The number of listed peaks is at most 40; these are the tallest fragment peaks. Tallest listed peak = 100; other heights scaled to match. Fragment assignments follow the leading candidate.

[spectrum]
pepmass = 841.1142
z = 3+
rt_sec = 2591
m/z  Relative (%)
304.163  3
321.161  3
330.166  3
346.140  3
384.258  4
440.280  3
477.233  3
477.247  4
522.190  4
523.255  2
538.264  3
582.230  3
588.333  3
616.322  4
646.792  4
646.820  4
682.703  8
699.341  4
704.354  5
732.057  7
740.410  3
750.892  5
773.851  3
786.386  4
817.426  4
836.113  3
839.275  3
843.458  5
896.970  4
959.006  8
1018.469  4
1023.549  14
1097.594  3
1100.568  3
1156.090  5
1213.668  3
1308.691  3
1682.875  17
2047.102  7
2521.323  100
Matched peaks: 1100.568 y10, 959.006 y18++, 330.166 b3, 477.233 b4, 1308.691 b12, 896.970 b17++, 2521.323 precursor
Proposed peptide: TLDFKGGLDTFLLGAKDEQLSPR, probability 90%
Mods: none | Formula: C113H181N29O36 | Calculated monoisotopic mass: 2520.3224 Da | Share of listed intensity explained: 45% | Bond coverage: 6 of 22 | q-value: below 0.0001 | Protein match: Large ribosomal subunit protein bL28 (rpmB, B8H0R5) | Organism: Caulobacter vibrioides | Stretches of unproven order: T1-D3, G6-L12, G14-D17, E18-R23

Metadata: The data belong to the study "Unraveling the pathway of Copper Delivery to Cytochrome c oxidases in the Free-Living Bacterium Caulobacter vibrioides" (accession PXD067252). Taxonomy: Caulobacter vibrioides NA1000. The sample: strain: NA1000; material: whole cells. Digestion of the proteins employed trypsin. Spectra from timsTOF Pro.